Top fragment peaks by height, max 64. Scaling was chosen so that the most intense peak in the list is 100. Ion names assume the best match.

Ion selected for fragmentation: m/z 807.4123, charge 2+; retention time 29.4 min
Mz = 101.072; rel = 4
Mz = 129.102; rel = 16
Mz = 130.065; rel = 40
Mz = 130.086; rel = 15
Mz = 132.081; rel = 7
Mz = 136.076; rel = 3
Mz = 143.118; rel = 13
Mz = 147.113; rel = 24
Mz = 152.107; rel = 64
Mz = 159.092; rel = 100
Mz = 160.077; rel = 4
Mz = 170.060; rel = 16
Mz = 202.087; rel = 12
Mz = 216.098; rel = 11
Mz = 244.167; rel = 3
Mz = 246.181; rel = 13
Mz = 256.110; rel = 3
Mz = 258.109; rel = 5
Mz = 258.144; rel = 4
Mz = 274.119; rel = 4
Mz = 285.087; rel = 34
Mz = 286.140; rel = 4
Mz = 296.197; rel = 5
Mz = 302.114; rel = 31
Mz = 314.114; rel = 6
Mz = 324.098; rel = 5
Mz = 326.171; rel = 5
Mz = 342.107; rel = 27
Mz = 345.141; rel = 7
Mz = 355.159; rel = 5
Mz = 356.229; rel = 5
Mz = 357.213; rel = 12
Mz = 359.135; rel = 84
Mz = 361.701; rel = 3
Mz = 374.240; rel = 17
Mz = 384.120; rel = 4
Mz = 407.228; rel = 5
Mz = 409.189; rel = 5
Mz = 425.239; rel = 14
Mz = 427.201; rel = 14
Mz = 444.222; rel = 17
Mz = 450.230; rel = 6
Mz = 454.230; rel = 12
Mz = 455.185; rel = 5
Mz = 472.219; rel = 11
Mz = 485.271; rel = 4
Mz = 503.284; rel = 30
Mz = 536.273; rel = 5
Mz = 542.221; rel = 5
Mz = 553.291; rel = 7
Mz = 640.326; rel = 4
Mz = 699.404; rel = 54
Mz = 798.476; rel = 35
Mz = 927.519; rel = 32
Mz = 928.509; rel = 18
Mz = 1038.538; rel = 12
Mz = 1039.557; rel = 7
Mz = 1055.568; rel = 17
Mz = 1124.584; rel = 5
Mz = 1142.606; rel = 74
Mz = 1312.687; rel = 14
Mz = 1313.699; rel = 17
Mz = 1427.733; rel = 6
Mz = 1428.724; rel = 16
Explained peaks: 147.11 is y1, 246.18 is y2, 374.24 is y3, 503.28 is y4, 699.40 is y5, 798.48 is y6, 927.52 is y7, 1055.57 is y8, 1142.61 is y9, 1427.73 is y12, 302.11 is b2, 359.14 is b3, 472.22 is b4, 129.10 is y1-H2O, 130.09 is y1-NH3, 356.23 is y3-H2O, 357.21 is y3-NH3, 485.27 is y4-H2O, 1038.54 is y8-NH3, 1124.58 is y9-H2O, 274.12 is a2, 444.22 is a4, 216.10 is SQ internal, 258.11 is QE internal, 258.14 is GLS internal, 286.14 is DGL internal, 296.20 is VK[Crotonyl] internal, 326.17 is K[Crotonyl]E internal, 345.14 is SQE internal, 407.23 is EVK[Crotonyl]-H2O internal, 425.24 is EVK[Crotonyl] internal, 454.23 is K[Crotonyl]EQ internal, 101.07 is imm. Q, 159.09 is imm. W
First choice: WDGLSQEVK[Crotonyl]EQVK
Posterior probability: 99%
Modified residues: crotonylation on K9 | Theoretical neutral mass: 1612.8097 Da | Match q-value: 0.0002 | Precursor neutral mass: 1612.810 Da

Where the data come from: Sampled organism(s): Escherichia coli. Experimental condition: material: whole-cell protein; genotype: wild type; extract: crotonyl-lysine peptide enrichment. Peptides were generated by digestion with trypsin. Fragmentation was carried out by HCD, with Q Exactive as the instrument.